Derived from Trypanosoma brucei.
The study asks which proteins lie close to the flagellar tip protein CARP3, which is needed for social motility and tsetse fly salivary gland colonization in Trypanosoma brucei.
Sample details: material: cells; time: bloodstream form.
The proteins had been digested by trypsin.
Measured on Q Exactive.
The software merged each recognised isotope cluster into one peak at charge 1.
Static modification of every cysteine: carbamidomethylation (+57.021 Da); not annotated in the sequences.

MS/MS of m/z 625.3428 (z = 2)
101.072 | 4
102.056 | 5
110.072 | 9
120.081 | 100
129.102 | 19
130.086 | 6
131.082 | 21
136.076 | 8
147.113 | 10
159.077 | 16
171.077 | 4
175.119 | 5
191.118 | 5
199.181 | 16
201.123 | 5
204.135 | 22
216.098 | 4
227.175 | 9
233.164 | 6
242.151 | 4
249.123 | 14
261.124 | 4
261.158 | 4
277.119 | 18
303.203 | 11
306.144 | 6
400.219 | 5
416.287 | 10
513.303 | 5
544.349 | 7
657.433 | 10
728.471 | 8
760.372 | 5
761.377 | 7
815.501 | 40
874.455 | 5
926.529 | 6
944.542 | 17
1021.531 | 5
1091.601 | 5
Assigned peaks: {"imm(Q)": 101.072, "imm(E)": 102.056, "imm(F)": 120.081, "y1-H2O": 129.102, "y1-NH3": 130.086, "a2": 131.082, "y1": 147.113, "b2": 159.077, "y2": 204.135, "int. LQ": 242.151, "int. FE-CO": 249.123, "int. FE": 277.119, "y3": 303.203, "b3": 306.144, "int. SALQ": 400.219, "y4": 416.287, "y5": 544.349, "y6": 657.433, "y7": 728.471, "y8": 815.501, "y9-H2O": 926.529, "y9": 944.542, "y10": 1091.601}
Sequence: SAFESALQLVGK
Est. probability: 0.99
Competing matches: none
Modified residues: none
Formula: C56H92N14O18
Theoretical neutral mass: 1248.6714 Da
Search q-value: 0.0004
Source protein: Phospholipase A1, putative (TB927.1.4830, Q4GY96)
Organism: Trypanosoma brucei
Observed mass: 1248.671 Da